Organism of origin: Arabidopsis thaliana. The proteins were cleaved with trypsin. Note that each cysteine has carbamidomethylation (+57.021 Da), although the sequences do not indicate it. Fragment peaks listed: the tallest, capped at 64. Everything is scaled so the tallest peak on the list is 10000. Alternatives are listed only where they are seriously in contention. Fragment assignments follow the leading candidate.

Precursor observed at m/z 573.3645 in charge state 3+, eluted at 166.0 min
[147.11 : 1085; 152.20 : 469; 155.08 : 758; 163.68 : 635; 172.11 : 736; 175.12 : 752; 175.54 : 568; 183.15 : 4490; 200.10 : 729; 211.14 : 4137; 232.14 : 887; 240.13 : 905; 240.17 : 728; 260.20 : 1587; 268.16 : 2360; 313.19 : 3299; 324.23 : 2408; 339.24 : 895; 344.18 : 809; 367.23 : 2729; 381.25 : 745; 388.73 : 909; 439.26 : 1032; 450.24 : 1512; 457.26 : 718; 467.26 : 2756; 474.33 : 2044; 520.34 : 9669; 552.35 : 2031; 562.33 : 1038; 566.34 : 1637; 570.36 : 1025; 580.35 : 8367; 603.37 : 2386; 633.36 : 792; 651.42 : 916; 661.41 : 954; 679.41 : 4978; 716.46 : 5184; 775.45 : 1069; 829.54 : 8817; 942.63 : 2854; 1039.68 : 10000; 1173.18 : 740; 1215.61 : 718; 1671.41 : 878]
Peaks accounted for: y1 (147.11), y2 (260.20), y4 (474.33), y5 (603.37), y6 (716.46), y7 (829.54), y8 (942.63), y9 (1039.68), y9(2+) (520.34), b2 (200.10), b3 (313.19), b5 (467.26), b6 (580.35), b7 (679.41), b5-NH3 (450.24), b6-H2O (562.33), b7-H2O (661.41), a2 (172.11), a7 (651.42), int. PG (155.08), int. LP-CO (183.15), int. LP (211.14), int. LPG (268.16), int. PLL (324.23), int. PGLV (367.23), int. LPGL (381.25), int. LLET (457.26)
Hits:
1. QALPGLVPLLLETLLK, probability 0.99
Molecular formula: C82H144N18O21; Precursor mass error: -2.1 ppm; Intensity explained: 83%; Cleavages seen: 12 of 15; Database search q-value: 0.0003; Source protein: Importin subunit beta-1 (KPNB1, Q9FJD4); Location: 316-331; Protein's organism: Arabidopsis thaliana